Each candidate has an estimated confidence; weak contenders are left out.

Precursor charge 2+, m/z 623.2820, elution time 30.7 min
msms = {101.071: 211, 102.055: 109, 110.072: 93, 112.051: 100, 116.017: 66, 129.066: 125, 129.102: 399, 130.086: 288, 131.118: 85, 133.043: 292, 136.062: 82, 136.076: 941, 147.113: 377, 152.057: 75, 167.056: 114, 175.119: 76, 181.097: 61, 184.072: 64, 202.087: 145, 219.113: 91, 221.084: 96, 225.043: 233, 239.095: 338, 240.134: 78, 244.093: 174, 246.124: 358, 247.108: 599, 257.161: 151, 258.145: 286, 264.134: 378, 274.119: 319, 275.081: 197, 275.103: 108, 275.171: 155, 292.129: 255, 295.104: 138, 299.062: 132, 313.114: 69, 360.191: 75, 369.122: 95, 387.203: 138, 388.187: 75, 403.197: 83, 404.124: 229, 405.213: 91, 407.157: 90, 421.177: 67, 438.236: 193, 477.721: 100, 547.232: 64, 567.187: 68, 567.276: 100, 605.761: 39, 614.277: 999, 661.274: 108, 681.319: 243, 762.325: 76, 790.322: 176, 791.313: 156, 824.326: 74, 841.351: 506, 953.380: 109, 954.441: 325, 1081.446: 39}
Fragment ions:
mz,ion
614.277,parent-H2O^2
136.076,immonium Y
841.351,y6
129.102,y1-H2O
264.134,a2
147.113,y1
954.441,y7
274.119,b2-H2O
133.043,immonium C(cam)
130.086,y1-NH3
258.145,y2-NH3
292.129,b2
681.319,y5
404.124,int(C[Carbamidomethyl]NE)
101.071,a1
275.081,int(C[Carbamidomethyl]N)
438.236,y3
790.322,b6-H2O
244.093,int(NE)
275.171,y2
257.161,y2-H2O
387.203,b3-H2O
953.380,b7-H2O
102.055,immonium E
275.103,b2-NH3
661.274,b5-H2O
567.276,y4
477.721,y7^2
405.213,b3
407.157,int(NEY)
388.187,b3-NH3
824.326,y6-NH3
567.187,int(C[Carbamidomethyl]NEY)
421.177,y6^2
547.232,b4-H2O
1081.446,b8-H2O
Ranking:
  QYLC[Carbamidomethyl]NEYQK [0.99]
Molecular formula: C54H80N14O18S
Theoretical neutral mass: 1244.5496 Da
Explained intensity: 69%
Backbone bonds with an ion: 7 of 8
Protein match: Carboxypeptidase E (CPE, P16870)
Position in protein: 129-137
Protein's organism: Homo sapiens
Precursor neutral mass: 1244.549 Da
Order not shown by the fragments: Q1-Y2

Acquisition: The specimen is from Homo sapiens. Recorded for this sample: material: urine; extract: strong anion exchange eluate, 1.6 M NaCl, chondroitinase ABC; method: Q Exactive, HCD. Fragmentation was done with HCD.